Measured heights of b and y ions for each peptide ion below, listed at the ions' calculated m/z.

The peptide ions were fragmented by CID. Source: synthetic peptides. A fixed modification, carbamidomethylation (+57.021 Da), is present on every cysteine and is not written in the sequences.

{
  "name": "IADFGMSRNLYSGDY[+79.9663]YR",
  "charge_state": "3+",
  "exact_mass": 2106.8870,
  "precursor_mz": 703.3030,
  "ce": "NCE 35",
  "masses": [300.155,338.182,348.623,377.134,420.650,439.713,447.224,496.735,502.181,504.245,553.277,558.724,581.212,615.745,635.286,678.324,693.796,696.239,722.318,737.312,753.260,764.348,802.832,831.343,840.292,878.419,885.863,904.877,962.390,967.395,992.462,997.909,1003.356,1105.546,1116.440,1230.483,1268.609],
  "heights": [13.0,3.0,1.0,2.0,20.0,3.0,7.0,16.0,16.0,5.0,41.0,4.0,12.0,7.0,47.0,21.0,22.0,9.0,1.0,36.0,50.0,4.0,13.0,55.0,100.0,4.0,1.0,26.0,76.0,1.0,9.0,20.0,35.0,12.0,1.0,2.0,5.0],
  "assignment": ["b3","y2","y4 2+","y5 2+","y6 2+","b8 2+","b4","b9 2+","y7 2+","b5","b10 2+","y8 2+","y3","y9 2+","b6","b12 2+","y10 2+","y4","b7","y11 2+","y5","b14 2+","y12 2+","y13 2+","y6","b8","b15 2+","y14 2+","y15 2+","b16 2+","b9","y16 2+","y7","b10","y8","y9","b11"]
}

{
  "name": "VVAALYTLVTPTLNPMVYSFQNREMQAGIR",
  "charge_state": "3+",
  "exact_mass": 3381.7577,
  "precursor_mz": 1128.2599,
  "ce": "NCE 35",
  "masses": [537.777,601.807,617.366,718.413,800.388,831.497,915.443,930.566,963.969,1020.991,1031.614,1074.547,1077.533,1176.583,1227.107,1229.714,1276.641,1333.183,1354.709,1383.707,1456.841,1465.239,1521.781],
  "heights": [2.0,1.0,2.0,2.0,2.0,9.0,2.0,8.0,2.0,5.0,11.0,1.0,1.0,100.0,67.0,3.0,59.0,12.0,1.0,15.0,5.0,9.0,1.0],
  "assignment": ["y9 2+","y10 2+","b6","b7","y13 2+","b8","y15 2+","b9","y16 2+","y17 2+","b10","y9","y18 2+","y20 2+","y21 2+","b12","y22 2+","y23 2+","b24 2+","y24 2+","b14","y25 2+","y26 2+"]
}

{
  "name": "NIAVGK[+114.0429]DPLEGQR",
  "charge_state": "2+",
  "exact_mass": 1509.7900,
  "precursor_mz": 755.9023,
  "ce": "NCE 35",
  "masses": [228.134,299.171,303.178,360.199,398.240,455.261,489.242,528.775,557.286,602.326,604.817,606.820,642.339,697.399,699.378,812.426,814.405,1022.563,1056.543,1113.565,1151.605,1208.627,1212.633,1283.670,1336.686],
  "heights": [7.0,20.0,2.0,15.0,9.0,1.0,12.0,5.0,10.0,5.0,1.0,28.0,58.0,16.0,100.0,28.0,34.0,6.0,10.0,61.0,10.0,1.0,19.0,10.0,4.0],
  "assignment": ["b2","b3","y2","y3","b4","b5","y4","y8 2+","y9 2+","y5","b11 2+","y10 2+","y11 2+","b6","y6","b7","y7","b9","y8","y9","b10","b11","y10","y11","b12"]
}